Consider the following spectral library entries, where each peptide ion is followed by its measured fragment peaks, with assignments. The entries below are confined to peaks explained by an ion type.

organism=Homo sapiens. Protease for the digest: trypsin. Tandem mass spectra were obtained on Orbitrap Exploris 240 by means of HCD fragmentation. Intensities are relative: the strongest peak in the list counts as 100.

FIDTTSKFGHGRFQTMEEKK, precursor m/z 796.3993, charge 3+
1121.047: I = 9 = b19++
1064.520: I = 69 = y18++ M+1
1064.014: I = 47 = y18++
1056.993: I = 17 = b18++
1055.506: I = 15 = y18-NH3++
1055.001: I = 9 = y18-H2O++
1047.993: I = 4 = b18-H2O++
1006.512: I = 16 = y17++
983.460: I = 7 = b17-H2O++
956.480: I = 15 = y16++ M+1
955.974: I = 9 = y16++
919.440: I = 5 = b16-NH3++
905.457: I = 15 = y15++
896.937: I = 8 = y15-NH3++
862.416: I = 11 = b15++
861.928: I = 5 = y14++
790.391: I = 7 = precursor-H2O+++
747.368: I = 8 = y6-H2O
724.849: I = 9 = y12++ M+1
724.348: I = 6 = y12++
404.246: I = 7 = y3
376.185: I = 10 = b3
275.207: I = 19 = y2
261.159: I = 20 = b2
257.197: I = 5 = y2-H2O
233.164: I = 100 = a2
217.080: I = 5 = internal DT
216.134: I = 7 = internal SK
147.112: I = 21 = y1
130.086: I = 13 = y1-NH3
129.102: I = 70 = y1-H2O
120.081: I = 81 = immonium F
Probability correct: 0.99